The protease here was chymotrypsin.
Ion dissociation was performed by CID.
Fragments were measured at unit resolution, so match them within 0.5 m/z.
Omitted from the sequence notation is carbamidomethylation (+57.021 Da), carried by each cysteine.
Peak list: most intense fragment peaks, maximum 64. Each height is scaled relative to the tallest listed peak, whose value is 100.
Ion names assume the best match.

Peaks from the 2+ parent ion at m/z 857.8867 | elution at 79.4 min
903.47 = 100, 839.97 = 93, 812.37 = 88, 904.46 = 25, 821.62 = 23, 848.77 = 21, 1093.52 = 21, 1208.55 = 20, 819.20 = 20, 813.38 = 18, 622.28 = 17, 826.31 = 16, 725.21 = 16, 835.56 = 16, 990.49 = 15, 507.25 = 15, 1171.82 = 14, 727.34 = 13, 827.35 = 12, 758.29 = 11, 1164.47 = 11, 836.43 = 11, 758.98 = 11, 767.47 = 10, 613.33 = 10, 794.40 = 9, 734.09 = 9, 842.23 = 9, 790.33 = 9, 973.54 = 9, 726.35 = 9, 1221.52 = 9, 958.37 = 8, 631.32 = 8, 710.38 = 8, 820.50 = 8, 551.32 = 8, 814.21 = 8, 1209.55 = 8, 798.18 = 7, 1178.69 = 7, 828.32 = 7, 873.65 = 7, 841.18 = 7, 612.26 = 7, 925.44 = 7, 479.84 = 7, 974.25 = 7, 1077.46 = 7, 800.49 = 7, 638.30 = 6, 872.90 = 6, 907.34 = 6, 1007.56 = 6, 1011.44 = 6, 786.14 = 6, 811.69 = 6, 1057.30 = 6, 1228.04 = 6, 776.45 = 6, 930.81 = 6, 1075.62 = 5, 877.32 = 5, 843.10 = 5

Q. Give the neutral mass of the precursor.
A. Multiplying (m/z − 1.00728) by 2 gives a neutral mass of 1713.759 Da.

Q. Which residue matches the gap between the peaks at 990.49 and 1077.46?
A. The separation is 86.97, consistent with serine (S) at residue mass 87.03.

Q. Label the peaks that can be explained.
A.
551.32 y6
638.30 y7
725.21 y8
812.37 y9
925.44 y10
1093.52 y12
1208.55 y13
507.25 b4
622.28 b5
790.33 b7
903.47 b8
990.49 b9
1077.46 b10
1164.47 b11
1221.52 b12
907.34 y10-H2O
1075.62 y12-H2O
848.77 p-H2O++
726.35 y8 13C
813.38 y9 13C
904.46 b8 13C
1209.55 y13 13C

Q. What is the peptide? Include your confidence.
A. M[+15.9949]M[+15.9949]IVDPAISSSGPAGSY - 0.99

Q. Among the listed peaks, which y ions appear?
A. y6, y7, y8, y9, y10, y12 and y13.

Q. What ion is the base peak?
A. The peak at m/z 903.47 comes from b8, that is, the first 8 residues (MMIVDPAI), charge 1+.

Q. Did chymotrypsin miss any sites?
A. The peptide contains none.

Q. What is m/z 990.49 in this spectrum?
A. Peak at m/z 990.49, assigned b9: the first 9 residues (MMIVDPAIS), charge 1+.